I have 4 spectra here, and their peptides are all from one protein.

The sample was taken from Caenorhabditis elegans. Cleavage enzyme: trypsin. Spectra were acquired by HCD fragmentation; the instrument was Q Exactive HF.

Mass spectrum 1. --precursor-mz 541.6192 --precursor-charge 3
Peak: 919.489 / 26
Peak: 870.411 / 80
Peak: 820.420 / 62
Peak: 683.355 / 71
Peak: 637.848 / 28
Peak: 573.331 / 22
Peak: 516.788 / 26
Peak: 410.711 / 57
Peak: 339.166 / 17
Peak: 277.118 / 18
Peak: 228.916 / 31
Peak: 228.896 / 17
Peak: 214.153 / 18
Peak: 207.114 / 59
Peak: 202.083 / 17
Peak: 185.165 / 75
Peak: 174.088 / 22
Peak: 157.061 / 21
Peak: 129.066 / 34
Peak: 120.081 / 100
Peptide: NSFELLVHAQTHAR, near certain
Annotated peaks:
y6: 683.355
y7: 820.420
y7++: 410.711
y8: 919.489
y9++: 516.788
y10++: 573.331
y11++: 637.848
b2: 202.083
a2: 174.088
internal FE: 277.118
immonium F: 120.081

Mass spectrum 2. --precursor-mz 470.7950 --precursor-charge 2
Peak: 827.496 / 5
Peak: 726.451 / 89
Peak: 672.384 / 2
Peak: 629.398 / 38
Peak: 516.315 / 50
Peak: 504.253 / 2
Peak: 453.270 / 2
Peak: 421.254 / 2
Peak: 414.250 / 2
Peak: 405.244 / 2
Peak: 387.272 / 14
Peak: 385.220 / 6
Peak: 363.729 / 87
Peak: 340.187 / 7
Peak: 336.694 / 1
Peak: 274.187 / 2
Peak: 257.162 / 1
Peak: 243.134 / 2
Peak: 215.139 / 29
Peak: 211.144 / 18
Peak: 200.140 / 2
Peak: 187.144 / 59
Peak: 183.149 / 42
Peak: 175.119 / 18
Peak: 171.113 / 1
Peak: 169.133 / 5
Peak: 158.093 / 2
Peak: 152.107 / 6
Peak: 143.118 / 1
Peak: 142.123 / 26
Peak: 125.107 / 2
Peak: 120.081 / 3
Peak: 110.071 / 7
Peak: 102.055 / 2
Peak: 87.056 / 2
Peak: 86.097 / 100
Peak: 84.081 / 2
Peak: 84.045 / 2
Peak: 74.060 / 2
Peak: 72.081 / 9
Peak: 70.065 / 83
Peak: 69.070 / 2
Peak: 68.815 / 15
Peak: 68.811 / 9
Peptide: ITPLELVR, near certain
Annotated peaks:
y1: 175.119
y2: 274.187
y3: 387.272
y4: 516.315
y5: 629.398
y6: 726.451
y6++: 363.729
y7: 827.496
y7++: 414.250
b2: 215.139
y1-NH3: 158.093
y2-NH3: 257.162
y7-H2O++: 405.244
a2: 187.144
internal PL-CO: 183.149
internal PL: 211.144
internal LE: 243.134
internal PLE: 340.187
internal PLEL: 453.270
immonium P: 70.065
immonium V: 72.081
immonium T: 74.060
immonium E-H2O: 84.045
immonium L/I: 86.097
immonium E: 102.055

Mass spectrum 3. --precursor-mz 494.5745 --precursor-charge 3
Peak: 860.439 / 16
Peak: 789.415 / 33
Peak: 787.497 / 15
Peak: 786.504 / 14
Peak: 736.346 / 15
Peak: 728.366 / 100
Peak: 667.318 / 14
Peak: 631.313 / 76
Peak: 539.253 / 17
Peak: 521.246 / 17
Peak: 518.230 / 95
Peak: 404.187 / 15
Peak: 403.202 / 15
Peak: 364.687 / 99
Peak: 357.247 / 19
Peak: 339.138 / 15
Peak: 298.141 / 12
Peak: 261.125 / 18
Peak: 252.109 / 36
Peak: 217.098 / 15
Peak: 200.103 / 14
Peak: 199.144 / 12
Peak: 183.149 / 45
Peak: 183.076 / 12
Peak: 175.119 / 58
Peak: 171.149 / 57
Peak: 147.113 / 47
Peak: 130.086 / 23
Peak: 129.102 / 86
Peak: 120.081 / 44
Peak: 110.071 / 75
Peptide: HNSISAGSPLNNDR, near certain
Annotated peaks:
y1: 175.119
y3: 404.187
y4: 518.230
y5: 631.313
y6: 728.366
y6++: 364.687
b2: 252.109
b3: 339.138
b5: 539.253
b7: 667.318
b5-H2O: 521.246
b5-H2O++: 261.125
immonium H: 110.071

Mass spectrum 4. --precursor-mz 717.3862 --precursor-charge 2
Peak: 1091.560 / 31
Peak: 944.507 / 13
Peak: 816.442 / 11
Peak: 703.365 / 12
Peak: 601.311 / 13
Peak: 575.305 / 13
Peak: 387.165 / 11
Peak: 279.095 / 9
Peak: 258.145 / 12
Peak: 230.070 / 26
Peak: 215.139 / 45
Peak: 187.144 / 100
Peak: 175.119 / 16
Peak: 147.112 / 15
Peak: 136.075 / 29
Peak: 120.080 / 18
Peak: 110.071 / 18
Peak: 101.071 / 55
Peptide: TLQFQLQALDEK, near certain
Annotated peaks:
y1: 147.112
y5: 575.305
y6: 703.365
y7: 816.442
y8: 944.507
y9: 1091.560
b2: 215.139
y2-H2O: 258.145
y10-H2O++: 601.311
a2: 187.144
immonium Q: 101.071
immonium F: 120.080

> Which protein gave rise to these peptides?
Intersectin-1 (itsn-1, A0A0K3AS36).

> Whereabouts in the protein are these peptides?
HNSISAGSPLNNDR (146-159), ITPLELVR (253-260), TLQFQLQALDEK (418-429), NSFELLVHAQTHAR (564-577).

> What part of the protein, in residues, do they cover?
Coverage: 48 of 1087 residues, 4%.